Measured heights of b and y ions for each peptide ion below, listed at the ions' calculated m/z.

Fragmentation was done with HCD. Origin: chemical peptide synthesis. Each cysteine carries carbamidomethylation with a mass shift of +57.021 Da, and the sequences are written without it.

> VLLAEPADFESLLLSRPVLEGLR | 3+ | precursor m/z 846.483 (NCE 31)
mz:175.119 int:3 y_1
mz:213.160 int:27 b_2
mz:326.244 int:13 b_3
mz:345.224 int:2 y_3
mz:397.281 int:5 b_4
mz:513.806 int:1 y_9++
mz:526.324 int:5 b_5
mz:570.348 int:1 y_10++
mz:626.890 int:2 y_11++
mz:726.948 int:3 y_13++
mz:783.472 int:1 y_7
mz:791.470 int:4 y_14++
mz:865.004 int:9 y_15++
mz:922.517 int:4 y_16++
mz:958.036 int:4 y_17++
mz:1006.562 int:100 y_18++
mz:1071.084 int:22 y_19++
mz:1106.602 int:30 y_20++
mz:1163.144 int:20 y_21++
mz:1219.686 int:1 y_22++

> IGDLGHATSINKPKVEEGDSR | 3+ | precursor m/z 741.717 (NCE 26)
mz:175.119 int:3 y_1
mz:262.151 int:100 y_2
mz:286.140 int:18 b_3
mz:399.224 int:3 b_4
mz:434.199 int:4 y_4
mz:456.245 int:4 b_5
mz:508.754 int:24 y_9++
mz:563.242 int:4 y_5
mz:572.801 int:8 y_10++
mz:593.304 int:16 b_6
mz:629.823 int:3 y_11++
mz:652.852 int:3 b_13++
mz:664.341 int:33 b_7
mz:692.285 int:9 y_6
mz:716.899 int:5 b_14++
mz:729.881 int:9 y_13++
mz:765.389 int:7 b_8
mz:766.433 int:7 b_15++
mz:780.405 int:20 y_14++
mz:791.353 int:18 y_7
mz:815.923 int:48 y_15++
mz:830.954 int:3 b_16++
mz:852.421 int:4 b_9
mz:884.453 int:25 y_16++
mz:895.476 int:6 b_17++
mz:912.964 int:36 y_17++
mz:919.448 int:5 y_8
mz:965.505 int:8 b_10
mz:969.506 int:3 y_18++
mz:981.500 int:78 b_19++
mz:1016.501 int:40 y_9
mz:1055.530 int:2 y_20++
mz:1079.548 int:11 b_11
mz:1207.643 int:12 b_12
mz:1258.639 int:3 y_11

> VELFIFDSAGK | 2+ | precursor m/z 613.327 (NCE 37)
mz:147.113 int:21 y_1
mz:204.134 int:27 y_2
mz:229.118 int:100 b_2
mz:275.171 int:14 y_3
mz:342.202 int:16 b_3
mz:362.203 int:29 y_4
mz:477.230 int:24 y_5
mz:624.299 int:37 y_6
mz:737.383 int:33 y_7
mz:884.451 int:24 y_8
mz:997.535 int:14 y_9

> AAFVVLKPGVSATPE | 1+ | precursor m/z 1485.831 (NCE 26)
mz:290.150 int:11 b_3
mz:389.218 int:49 b_4
mz:488.287 int:93 b_5
mz:601.371 int:72 b_6
mz:729.466 int:13 b_7
mz:757.373 int:100 y_8
mz:826.519 int:10 b_8
mz:883.540 int:3 b_9
mz:885.468 int:35 y_9
mz:982.608 int:25 b_10
mz:998.552 int:18 y_10
mz:1069.641 int:12 b_11
mz:1097.620 int:7 y_11
mz:1140.678 int:18 b_12
mz:1196.688 int:4 y_12
mz:1241.725 int:65 b_13

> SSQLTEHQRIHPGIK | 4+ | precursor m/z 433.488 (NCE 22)
mz:147.113 int:8 y_1
mz:175.071 int:35 b_2
mz:207.639 int:14 y_4++
mz:260.197 int:5 y_2
mz:303.130 int:4 b_3
mz:317.218 int:1 y_3
mz:362.549 int:5 y_9+++
mz:405.563 int:3 y_10+++
mz:410.761 int:1 y_7++
mz:414.271 int:9 y_4
mz:416.214 int:3 b_4
mz:439.246 int:43 y_11+++
mz:472.244 int:1 b_12+++
mz:474.791 int:6 y_8++
mz:476.941 int:100 y_12+++
mz:517.262 int:4 b_5
mz:519.627 int:62 y_13+++
mz:528.946 int:1 b_14+++
mz:534.265 int:1 b_9++
mz:543.320 int:18 y_9++
mz:548.637 int:59 y_14+++
mz:607.841 int:11 y_10++
mz:658.365 int:32 y_11++
mz:714.907 int:17 y_12++
mz:736.374 int:1 b_13++

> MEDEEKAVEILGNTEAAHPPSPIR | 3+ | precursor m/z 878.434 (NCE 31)
mz:175.119 int:14 y_1
mz:261.090 int:7 b_2
mz:333.700 int:10 y_6++
mz:376.117 int:11 b_3
mz:385.256 int:5 y_3
mz:402.230 int:12 y_7++
mz:505.160 int:6 b_4
mz:569.341 int:12 y_5
mz:588.312 int:5 y_11++
mz:634.202 int:9 b_5
mz:645.333 int:6 y_12++
mz:666.393 int:100 y_6
mz:730.386 int:5 y_14++
mz:786.928 int:5 y_15++
mz:803.452 int:13 y_7
mz:874.489 int:6 y_8
mz:900.984 int:6 y_17++
mz:932.403 int:9 b_8
mz:936.502 int:8 y_18++
mz:945.526 int:13 y_9
mz:984.454 int:8 b_18++
mz:1061.446 int:10 b_9
mz:1074.569 int:5 y_10
mz:1081.507 int:5 b_20++
mz:1289.660 int:5 y_12
mz:1346.681 int:12 y_13

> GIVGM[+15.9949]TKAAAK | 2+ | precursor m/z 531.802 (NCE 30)
mz:147.113 int:14 y_1
mz:171.113 int:30 b_2
mz:218.150 int:8 y_2
mz:270.181 int:11 b_3
mz:289.187 int:4 y_3
mz:327.203 int:3 b_4
mz:352.194 int:1 b_7++
mz:360.224 int:6 y_4
mz:368.705 int:4 y_7++
mz:387.713 int:1 b_8++
mz:397.215 int:31 y_8++
mz:423.231 int:1 b_9++
mz:446.750 int:100 y_9++
mz:474.238 int:2 b_5
mz:488.319 int:4 y_5
mz:503.292 int:5 y_10++
mz:575.286 int:1 b_6
mz:589.367 int:9 y_6
mz:703.381 int:1 b_7
mz:736.402 int:6 y_7
mz:774.418 int:2 b_8
mz:793.424 int:46 y_8
mz:845.455 int:5 b_9
mz:892.492 int:24 y_9
mz:916.492 int:6 b_10

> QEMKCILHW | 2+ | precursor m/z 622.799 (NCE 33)
mz:205.097 int:44 y_1
mz:258.108 int:22 b_2
mz:342.156 int:100 y_2
mz:389.149 int:6 b_3
mz:455.240 int:15 y_3
mz:494.249 int:7 y_7++
mz:520.754 int:23 b_8++
mz:568.324 int:7 y_4
mz:728.355 int:32 y_5
mz:790.359 int:7 b_6
mz:856.450 int:16 y_6
mz:903.443 int:11 b_7
mz:987.490 int:26 y_7

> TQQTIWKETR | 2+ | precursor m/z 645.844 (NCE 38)
mz:175.119 int:31 y_1
mz:230.114 int:83 b_2
mz:276.167 int:70 y_2
mz:358.172 int:12 b_3
mz:360.195 int:5 y_5++
mz:405.209 int:19 y_3
mz:459.220 int:7 b_4
mz:467.261 int:2 y_7++
mz:531.291 int:2 y_8++
mz:533.304 int:38 y_4
mz:719.383 int:100 y_5
mz:832.468 int:53 y_6
mz:933.515 int:70 y_7
mz:1061.574 int:76 y_8

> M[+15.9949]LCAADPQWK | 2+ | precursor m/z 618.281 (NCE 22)
mz:147.113 int:10 y_1
mz:261.127 int:60 b_2
mz:333.192 int:14 y_2
mz:421.157 int:42 b_3
mz:461.251 int:2 y_3
mz:488.221 int:17 y_8++
mz:492.194 int:17 b_4
mz:544.763 int:2 y_9++
mz:558.303 int:100 y_4
mz:563.232 int:16 b_5
mz:673.330 int:30 y_5
mz:678.259 int:39 b_6
mz:744.367 int:34 y_6
mz:815.405 int:47 y_7
mz:903.370 int:5 b_8
mz:975.435 int:89 y_8
mz:1088.519 int:6 y_9
mz:1089.449 int:7 b_9

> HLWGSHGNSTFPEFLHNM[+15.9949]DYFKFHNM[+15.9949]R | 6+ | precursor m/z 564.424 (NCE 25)
mz:175.119 int:2 y_1
mz:251.150 int:11 b_2
mz:287.132 int:1 y_4++
mz:359.675 int:1 b_6++
mz:359.834 int:1 b_10+++
mz:360.666 int:2 y_5++
mz:388.185 int:3 b_7++
mz:424.713 int:2 y_6++
mz:436.197 int:1 y_3
mz:437.230 int:1 b_3
mz:445.207 int:15 b_8++
mz:474.209 int:1 y_10+++
mz:484.221 int:1 b_13+++
mz:488.723 int:15 b_9++
mz:498.248 int:2 y_7++
mz:539.247 int:32 b_10++
mz:557.910 int:4 y_12+++
mz:573.256 int:3 y_4
mz:579.779 int:3 y_8++
mz:581.283 int:2 b_5
mz:595.605 int:3 y_13+++
mz:612.781 int:12 b_11++
mz:637.293 int:2 y_9++
mz:644.628 int:15 y_14+++
mz:687.642 int:11 y_15+++
mz:719.993 int:84 y_16+++
mz:720.325 int:100 y_5
mz:725.829 int:2 b_13++
mz:767.832 int:4 y_11++
mz:769.015 int:4 y_17+++
mz:836.361 int:4 y_12++
mz:892.903 int:2 y_13++